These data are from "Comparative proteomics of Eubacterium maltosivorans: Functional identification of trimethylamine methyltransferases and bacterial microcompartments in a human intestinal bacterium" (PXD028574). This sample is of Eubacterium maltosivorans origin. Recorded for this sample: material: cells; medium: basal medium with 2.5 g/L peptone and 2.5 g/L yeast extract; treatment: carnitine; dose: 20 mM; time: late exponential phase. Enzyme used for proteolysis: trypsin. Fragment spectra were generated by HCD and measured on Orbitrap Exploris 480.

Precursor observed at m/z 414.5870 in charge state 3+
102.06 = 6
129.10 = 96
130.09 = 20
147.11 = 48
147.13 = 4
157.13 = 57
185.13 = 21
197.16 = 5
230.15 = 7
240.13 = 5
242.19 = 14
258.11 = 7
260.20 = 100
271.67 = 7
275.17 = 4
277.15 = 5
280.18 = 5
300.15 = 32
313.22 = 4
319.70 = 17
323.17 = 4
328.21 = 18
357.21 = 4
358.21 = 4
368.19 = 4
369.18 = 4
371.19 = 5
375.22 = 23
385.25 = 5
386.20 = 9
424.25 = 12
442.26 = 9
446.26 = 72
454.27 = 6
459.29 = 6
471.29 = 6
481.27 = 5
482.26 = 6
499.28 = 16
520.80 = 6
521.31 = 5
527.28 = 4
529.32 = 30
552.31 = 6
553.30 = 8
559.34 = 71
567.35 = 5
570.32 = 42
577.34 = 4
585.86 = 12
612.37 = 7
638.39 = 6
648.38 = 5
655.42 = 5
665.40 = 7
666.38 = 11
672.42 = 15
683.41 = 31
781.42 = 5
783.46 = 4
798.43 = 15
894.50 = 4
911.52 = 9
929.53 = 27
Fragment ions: 102.06: imm. E; 129.10: y1-H2O+; 130.09: y1-NH3+; 147.11: y1+; 157.13: a2+; 185.13: b2+; 242.19: y2-H2O+; 258.11: internal-EQ; 260.20: y2+; 277.15: b5-NH3++; 280.18: y5++; 300.15: internal-LAD; 313.22: b3+; 357.21: y3-H2O+; 368.19: internal-KEQ-H2O; 375.22: y3+; 386.20: internal-KEQ; 424.25: b4-H2O+; 442.26: b4+; 446.26: y4+; 499.28: internal-LKEQ; 520.80: y9-NH3++; 529.32: y9++; 552.31: b5-H2O+; 553.30: b5-NH3+; 559.34: y5+; 570.32: b5+; 585.86: y10++; 655.42: a6+; 665.40: b6-H2O+; 666.38: b6-NH3+; 672.42: y6+; 683.41: b6+; 783.46: y7-NH3+; 911.52: y8-H2O+; 929.53: y8+
Suggested sequence: ALKEQLLADLK
How sure: almost certain
Calculated mass: 1240.7391 Da
Mass error: +0.1 ppm
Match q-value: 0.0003
Protein: GatB/YqeY domain-containing protein (CPZ25_017450, A0A4P9CDS7)
Organism: Eubacterium maltosivorans
Precursor neutral mass: 1240.739 Da